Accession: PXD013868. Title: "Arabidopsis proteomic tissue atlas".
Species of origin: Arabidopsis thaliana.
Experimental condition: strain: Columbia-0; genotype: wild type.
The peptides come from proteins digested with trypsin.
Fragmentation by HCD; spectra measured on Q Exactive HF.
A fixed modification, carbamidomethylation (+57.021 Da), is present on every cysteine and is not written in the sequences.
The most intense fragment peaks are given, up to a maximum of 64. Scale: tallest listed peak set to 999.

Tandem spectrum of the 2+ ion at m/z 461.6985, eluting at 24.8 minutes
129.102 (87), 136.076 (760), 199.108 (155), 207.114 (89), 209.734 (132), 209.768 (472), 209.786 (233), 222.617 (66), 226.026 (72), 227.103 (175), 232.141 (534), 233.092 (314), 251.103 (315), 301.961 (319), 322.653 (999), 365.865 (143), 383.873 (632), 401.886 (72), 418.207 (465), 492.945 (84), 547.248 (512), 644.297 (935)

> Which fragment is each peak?
136.076 -> Y immonium; 199.108 -> int PE-CO; 227.103 -> int PE; 232.141 -> y2; 251.103 -> a2; 322.653 -> y6(2+); 418.207 -> y4; 547.248 -> y5; 644.297 -> y6

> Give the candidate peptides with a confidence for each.
YDPEADGR - near certain, 99%